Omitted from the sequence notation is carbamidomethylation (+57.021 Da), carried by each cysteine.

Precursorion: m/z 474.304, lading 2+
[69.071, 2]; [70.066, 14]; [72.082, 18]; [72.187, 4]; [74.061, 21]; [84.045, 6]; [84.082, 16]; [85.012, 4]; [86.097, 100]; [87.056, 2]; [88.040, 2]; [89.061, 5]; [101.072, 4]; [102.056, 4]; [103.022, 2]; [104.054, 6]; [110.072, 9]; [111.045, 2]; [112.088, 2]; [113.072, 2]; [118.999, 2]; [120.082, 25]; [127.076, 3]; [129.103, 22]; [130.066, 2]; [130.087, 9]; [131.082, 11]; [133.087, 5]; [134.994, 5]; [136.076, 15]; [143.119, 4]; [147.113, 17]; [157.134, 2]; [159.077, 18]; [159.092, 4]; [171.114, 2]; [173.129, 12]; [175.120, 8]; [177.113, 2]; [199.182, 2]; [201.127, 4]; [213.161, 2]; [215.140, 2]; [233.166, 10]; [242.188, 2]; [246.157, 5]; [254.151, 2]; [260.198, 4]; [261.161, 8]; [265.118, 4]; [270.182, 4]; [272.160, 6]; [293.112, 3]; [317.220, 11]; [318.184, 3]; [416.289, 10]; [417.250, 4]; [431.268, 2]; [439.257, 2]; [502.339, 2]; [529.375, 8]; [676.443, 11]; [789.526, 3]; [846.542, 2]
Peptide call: TGLFIVGIK
Chance of being right: 0.99
Could also be: n/a
Formula: C46H78N10O11
Bond coverage: 8 of 8
Residues whose order the peaks leave open: none
Explained peaks: 147.113 [y1+], 260.198 [y2+], 317.220 [y3+], 416.289 [y4+], 529.375 [y5+], 676.443 [y6+], 789.526 [y7+], 846.542 [y8+], 159.077 [b2+], 272.160 [b3+], 129.103 [y1-H2O+], 130.087 [y1-NH3+], 242.188 [y2-H2O+], 254.151 [b3-H2O+], 74.061 [a1+], 131.082 [a2+], 143.119 [internal GL-CO], 171.114 [internal GL], 213.161 [internal IV], 233.166 [internal LF-CO], 261.161 [internal LF], 270.182 [internal IVG], 318.184 [internal GLF], 417.250 [internal FIVG], 431.268 [internal GLFI], 72.082 [imm V], 84.082 [imm K-NH3], 86.097 [imm L/I], 120.082 [imm F]

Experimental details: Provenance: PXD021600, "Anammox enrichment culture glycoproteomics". Species listed for the study: Candidatus Kuenenia stuttgartensis and Candidatus Brocadia sapporoensis. Conditions of this sample: material: enrichment culture biomass. The proteins were cleaved with trypsin. Instrument used: Q Exactive. Fragmentation used: HCD.